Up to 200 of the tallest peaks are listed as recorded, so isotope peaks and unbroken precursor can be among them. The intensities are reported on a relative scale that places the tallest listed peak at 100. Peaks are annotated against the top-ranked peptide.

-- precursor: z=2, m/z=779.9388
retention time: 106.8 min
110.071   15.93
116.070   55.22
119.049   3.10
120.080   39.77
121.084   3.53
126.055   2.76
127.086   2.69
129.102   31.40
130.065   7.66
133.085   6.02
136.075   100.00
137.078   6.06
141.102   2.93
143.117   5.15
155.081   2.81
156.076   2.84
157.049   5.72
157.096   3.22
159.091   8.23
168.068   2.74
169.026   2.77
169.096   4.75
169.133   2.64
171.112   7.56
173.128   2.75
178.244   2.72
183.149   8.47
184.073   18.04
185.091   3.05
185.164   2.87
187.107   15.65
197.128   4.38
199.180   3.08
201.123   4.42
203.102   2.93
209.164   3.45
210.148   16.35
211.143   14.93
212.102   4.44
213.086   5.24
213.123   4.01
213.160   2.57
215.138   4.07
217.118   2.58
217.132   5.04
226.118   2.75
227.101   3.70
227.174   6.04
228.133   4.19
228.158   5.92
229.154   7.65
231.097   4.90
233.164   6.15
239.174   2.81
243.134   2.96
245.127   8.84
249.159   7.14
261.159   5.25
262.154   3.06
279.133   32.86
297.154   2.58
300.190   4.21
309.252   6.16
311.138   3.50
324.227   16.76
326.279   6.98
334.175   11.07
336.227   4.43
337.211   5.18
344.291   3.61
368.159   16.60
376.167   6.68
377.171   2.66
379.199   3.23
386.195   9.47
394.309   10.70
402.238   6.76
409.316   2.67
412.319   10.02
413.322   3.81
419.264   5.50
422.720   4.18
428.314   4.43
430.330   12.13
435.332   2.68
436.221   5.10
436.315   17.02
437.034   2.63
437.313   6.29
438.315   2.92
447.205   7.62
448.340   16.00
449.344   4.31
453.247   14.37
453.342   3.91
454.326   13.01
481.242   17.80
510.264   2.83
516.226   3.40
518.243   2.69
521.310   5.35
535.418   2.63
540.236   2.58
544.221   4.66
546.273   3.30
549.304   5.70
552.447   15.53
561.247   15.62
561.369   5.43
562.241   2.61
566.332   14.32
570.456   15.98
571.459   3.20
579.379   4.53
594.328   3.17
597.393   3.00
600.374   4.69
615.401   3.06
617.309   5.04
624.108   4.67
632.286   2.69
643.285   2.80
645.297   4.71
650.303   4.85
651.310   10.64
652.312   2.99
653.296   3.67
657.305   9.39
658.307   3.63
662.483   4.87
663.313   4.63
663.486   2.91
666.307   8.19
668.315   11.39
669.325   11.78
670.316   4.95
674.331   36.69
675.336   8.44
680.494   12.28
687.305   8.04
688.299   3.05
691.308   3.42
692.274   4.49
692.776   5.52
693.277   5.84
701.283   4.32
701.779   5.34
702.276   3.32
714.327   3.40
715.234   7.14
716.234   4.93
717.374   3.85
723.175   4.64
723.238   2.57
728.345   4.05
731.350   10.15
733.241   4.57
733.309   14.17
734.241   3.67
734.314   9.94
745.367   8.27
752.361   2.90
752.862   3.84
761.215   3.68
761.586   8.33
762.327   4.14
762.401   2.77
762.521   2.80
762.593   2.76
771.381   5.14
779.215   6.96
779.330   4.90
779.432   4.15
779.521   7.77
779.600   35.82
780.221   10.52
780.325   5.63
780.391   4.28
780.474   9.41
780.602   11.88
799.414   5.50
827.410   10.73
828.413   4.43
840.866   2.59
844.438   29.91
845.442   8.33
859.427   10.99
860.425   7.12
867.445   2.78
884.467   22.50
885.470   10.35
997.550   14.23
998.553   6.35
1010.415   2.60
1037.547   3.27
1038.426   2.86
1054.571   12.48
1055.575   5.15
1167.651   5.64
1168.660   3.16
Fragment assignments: [(116.07, "y1"), (120.08, "imm F"), (121.08, "imm F+i"), (136.08, "imm Y"), (137.08, "imm Y+i"), (143.12, "a2"), (171.11, "b2"), (279.13, "y2"), (324.23, "internal-IPL"), (376.17, "internal-PFM"), (377.17, "internal-PFM+i"), (437.31, "internal-IPLL"), (438.32, "internal-IPLL+i"), (447.21, "internal-APFM"), (546.27, "b5"), (561.25, "internal-PFMAN"), (600.37, "internal-PLLLY"), (617.31, "b6"), (674.33, "internal-PFMANI"), (675.34, "internal-PFMANI+i"), (714.33, "b7-NH3"), (731.35, "b7"), (827.41, "b8-NH3"), (828.41, "b8-NH3+i"), (844.44, "b8"), (845.44, "b8+i"), (1037.55, "b10-NH3"), (1054.57, "b10"), (1055.58, "b10+i"), (1167.65, "b11"), (1168.66, "b11+i")]
Leading candidate: VAPFMANIPLLLYP (confidence 99%)
PTMs: none; Mass error: +0.1 ppm; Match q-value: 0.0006; Taxon: Homo sapiens

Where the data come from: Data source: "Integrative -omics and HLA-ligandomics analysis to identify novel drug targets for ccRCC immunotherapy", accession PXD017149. The specimen is from Homo sapiens. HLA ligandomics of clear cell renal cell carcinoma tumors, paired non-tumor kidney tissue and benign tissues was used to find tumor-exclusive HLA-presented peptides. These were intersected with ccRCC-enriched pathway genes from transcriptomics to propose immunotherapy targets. Sample details: material: tumor tissue; clinical group: clear cell renal cell carcinoma; extract: HLA class II peptides (Tü39 and L243 immunoprecipitation). No enzymatic digestion preceded the measurement of these peptides. The mass spectrometer used was LTQ Orbitrap, with HCD as the fragmentation method.